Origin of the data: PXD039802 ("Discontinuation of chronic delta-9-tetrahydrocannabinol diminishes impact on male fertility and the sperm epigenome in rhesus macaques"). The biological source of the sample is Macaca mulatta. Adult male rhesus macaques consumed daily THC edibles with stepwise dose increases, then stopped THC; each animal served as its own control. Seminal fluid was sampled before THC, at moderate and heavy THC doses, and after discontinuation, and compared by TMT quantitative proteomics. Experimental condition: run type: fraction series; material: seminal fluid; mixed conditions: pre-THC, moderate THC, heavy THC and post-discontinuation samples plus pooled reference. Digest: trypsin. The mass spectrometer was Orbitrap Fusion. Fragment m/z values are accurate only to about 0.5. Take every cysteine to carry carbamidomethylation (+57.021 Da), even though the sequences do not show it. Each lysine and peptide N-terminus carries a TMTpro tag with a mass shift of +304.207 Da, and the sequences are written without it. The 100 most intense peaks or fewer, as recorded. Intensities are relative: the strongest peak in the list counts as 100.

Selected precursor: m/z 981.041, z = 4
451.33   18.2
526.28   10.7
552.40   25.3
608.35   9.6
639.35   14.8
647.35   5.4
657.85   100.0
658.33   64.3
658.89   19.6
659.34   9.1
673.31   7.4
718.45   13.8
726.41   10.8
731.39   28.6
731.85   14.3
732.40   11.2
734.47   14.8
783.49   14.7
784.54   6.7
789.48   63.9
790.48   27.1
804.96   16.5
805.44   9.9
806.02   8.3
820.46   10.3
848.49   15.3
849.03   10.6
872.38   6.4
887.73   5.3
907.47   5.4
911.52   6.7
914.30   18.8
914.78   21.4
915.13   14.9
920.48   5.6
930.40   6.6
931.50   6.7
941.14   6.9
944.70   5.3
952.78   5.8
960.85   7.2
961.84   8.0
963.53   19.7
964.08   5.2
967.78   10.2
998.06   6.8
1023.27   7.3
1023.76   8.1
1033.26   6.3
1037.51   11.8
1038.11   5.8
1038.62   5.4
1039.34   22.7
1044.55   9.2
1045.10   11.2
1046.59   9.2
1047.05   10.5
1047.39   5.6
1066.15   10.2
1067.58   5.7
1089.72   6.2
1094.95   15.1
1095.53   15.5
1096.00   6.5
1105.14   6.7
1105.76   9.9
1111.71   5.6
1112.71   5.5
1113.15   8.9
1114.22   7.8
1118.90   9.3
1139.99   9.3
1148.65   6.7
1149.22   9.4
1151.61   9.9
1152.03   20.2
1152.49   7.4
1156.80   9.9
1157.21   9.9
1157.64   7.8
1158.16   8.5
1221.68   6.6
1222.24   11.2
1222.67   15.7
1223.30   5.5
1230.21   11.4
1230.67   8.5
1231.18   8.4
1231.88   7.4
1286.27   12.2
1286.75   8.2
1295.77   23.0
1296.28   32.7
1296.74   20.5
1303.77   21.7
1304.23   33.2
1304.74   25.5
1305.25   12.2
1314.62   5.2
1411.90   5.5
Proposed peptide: ALASAAPSQNVFFSPVSISVSLAM(+15.99)LSLGAGSSTK as its M+1 isotope (highly likely, 90%)
Modified residues: oxidation on M24; Chemical formula: C162[13C]14H289N39[15N]4O54S; Calculated mass: 3919.1262 Da; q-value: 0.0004; Precursor neutral mass: 3920.135 Da (M+1 peak); Order not fixed by the main ion series: A1-S4, P7-V11, P15-I18, S19-L25, S26-L27, G28-A29
Matched peaks:
657.85 → b11^2
789.48 → b6
790.48 → b6 iso1
552.40 → y2
1303.77 → y23^2
451.33 → y1
639.35 → y3
783.49 → y5
718.45 → b5
1230.21 → y22^2
726.41 → y4
1156.80 → y21^2
1046.59 → b18^2
1113.15 → y20^2
911.52 → y7
784.54 → y5 iso1
1111.71 → y9
647.35 → b4
1314.62 → b11